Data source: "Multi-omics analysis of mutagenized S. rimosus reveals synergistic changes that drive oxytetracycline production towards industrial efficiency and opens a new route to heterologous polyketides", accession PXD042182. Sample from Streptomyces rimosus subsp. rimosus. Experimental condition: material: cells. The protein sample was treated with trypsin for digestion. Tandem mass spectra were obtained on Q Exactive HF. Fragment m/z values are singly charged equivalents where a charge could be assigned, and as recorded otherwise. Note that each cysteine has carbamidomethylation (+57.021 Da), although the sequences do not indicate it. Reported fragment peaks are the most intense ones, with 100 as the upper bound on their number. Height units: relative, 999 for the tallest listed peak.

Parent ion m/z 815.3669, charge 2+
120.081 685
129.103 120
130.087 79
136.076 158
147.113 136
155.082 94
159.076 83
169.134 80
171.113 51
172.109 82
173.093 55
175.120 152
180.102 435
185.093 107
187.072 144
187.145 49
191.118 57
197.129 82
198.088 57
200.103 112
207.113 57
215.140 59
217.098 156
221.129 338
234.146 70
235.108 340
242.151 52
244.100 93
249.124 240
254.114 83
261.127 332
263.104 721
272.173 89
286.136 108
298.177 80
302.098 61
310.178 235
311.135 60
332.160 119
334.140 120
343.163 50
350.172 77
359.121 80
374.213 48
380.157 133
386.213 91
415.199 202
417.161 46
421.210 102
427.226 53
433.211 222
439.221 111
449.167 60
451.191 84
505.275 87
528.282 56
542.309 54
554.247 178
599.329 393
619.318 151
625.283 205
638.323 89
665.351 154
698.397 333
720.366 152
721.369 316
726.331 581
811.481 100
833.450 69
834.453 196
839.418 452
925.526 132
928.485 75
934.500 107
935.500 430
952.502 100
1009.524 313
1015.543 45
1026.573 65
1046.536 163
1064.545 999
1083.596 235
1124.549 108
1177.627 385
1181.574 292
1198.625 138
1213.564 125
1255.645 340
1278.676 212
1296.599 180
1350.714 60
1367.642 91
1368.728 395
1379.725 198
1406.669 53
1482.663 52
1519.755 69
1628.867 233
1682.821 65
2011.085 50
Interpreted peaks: 120.081 imm F, 129.103 y1-H2O+, 130.087 y1-NH3+, 136.076 imm Y, 147.113 y1+, 235.108 a2+, 263.104 b2+, 302.098 DAD internal, 310.178 y2+, 334.140 b3+, 343.163 GDGL internal, 359.121 DADG internal, 417.161 TADE internal, 421.210 y3-H2O+, 439.221 y3+, 449.167 b4+, 554.247 y4+, 625.283 y5+, 726.331 y6+, 839.418 y7+, 934.500 y8-H2O+, 952.502 y8+, 1009.524 y9+, 1124.549 y10+, 1181.574 y11+, 1296.599 y12+, 1367.642 y13+, 1482.663 y14+
First choice: FDADGDGLITADEYK
Confidence: confident, 99%
Modified residues: none | Calculated monoisotopic mass: 1628.7206 Da | Share of listed intensity explained: 34% | Bonds covered: 14 of 14 | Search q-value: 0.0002 | Protein: EF hand (SRIMR7_05225, A0ABY3YUA1) | Location: 14-28 | Species: Streptomyces rimosus | Neutral mass: 1628.719 Da | Residues whose order the peaks leave open: none